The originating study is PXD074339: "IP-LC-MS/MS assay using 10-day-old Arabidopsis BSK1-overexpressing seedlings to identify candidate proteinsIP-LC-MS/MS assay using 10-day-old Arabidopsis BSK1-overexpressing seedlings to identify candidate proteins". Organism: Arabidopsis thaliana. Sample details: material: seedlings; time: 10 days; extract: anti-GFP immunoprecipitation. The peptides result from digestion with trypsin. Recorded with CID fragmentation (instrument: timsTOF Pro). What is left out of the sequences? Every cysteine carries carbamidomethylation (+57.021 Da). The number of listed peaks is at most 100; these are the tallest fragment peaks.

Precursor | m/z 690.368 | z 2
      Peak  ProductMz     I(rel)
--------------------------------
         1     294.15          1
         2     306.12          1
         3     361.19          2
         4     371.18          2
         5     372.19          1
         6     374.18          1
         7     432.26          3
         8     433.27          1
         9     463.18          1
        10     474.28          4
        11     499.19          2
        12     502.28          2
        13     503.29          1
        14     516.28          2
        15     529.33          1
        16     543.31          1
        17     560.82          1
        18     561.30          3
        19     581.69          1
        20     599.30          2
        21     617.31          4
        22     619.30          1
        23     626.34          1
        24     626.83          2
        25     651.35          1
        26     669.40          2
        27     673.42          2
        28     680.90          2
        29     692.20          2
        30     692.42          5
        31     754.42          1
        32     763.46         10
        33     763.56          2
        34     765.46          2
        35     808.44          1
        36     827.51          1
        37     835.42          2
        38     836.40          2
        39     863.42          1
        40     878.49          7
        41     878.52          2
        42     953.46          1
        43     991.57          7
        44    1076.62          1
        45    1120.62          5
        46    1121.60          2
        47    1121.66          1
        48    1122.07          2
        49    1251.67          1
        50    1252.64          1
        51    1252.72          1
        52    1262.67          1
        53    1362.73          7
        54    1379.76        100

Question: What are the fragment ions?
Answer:
y3	432.26
y5	692.42
y6	763.46
y7	878.49
y8	991.57
y9	1120.62
y9^2	560.82
y10	1251.67
y10^2	626.34
b4	502.28
b5	617.31
b7	835.42
b9	1076.62
b3-H2O	371.18
b5-H2O	599.30
a3	361.19
a4	474.28
p	1379.76

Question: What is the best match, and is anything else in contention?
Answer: KMELDAFLKER - 99%

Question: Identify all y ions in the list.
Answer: y3, y5, y6, y7, y8, y9 and y10.

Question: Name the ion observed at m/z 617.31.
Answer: Ion: b5. m/z: 617.31. Corresponds to the first 5 residues (KMELD), charge 1+.

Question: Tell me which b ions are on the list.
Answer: b4, b5, b7 and b9.

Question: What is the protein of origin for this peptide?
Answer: ATP synthase subunit alpha, mitochondrial (ATPA, P92549), residues 492 to 502.